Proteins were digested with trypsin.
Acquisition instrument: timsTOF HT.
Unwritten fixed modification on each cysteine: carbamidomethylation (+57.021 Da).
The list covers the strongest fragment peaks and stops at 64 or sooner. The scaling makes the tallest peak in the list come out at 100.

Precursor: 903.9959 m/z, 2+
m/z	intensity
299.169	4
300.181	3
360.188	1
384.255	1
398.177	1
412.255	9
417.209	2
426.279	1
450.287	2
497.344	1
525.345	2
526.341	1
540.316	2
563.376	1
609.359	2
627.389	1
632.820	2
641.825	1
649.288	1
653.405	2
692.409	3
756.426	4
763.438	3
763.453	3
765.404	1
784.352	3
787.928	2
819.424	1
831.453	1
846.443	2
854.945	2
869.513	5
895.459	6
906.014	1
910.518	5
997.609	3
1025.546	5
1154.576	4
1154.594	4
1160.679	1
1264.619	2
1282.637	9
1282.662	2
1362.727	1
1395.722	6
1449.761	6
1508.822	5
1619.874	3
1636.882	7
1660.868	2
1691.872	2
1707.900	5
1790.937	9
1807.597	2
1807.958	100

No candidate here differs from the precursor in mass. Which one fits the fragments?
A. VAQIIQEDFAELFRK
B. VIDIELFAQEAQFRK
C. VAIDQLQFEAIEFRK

A, which is VAQIIQEDFAELFRK. The b and y ion matches total 18 for A, 3 for B and 6 for C.

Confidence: firm, 99%
Marked peaks:
| m/z | ion |
|---|---|
| 450.287 | y3 +FRK |
| 563.376 | y4 +L |
| 692.409 | y5 +E |
| 763.453 | y6 +A |
| 910.518 | y7 +F |
| 1025.546 | y8 +D |
| 1154.576 | y9 +E |
| 1282.637 | y10 +Q |
| 641.825 | y10^2+ |
| 1395.722 | y11 +I |
| 1508.822 | y12 +I |
| 1636.882 | y13 +Q |
| 1707.900 | y14 +A |
| 299.169 | b3 +VAQ |
| 412.255 | b4 +I |
| 525.345 | b5 +I |
| 653.405 | b6 +Q |
| 1660.868 | b14 |
| 1264.619 | y10-H2O |
| 632.820 | y10-H2O^2+ |
| 1619.874 | y13-NH3 |
| 765.404 | b7-NH3 |
| 497.344 | a5 |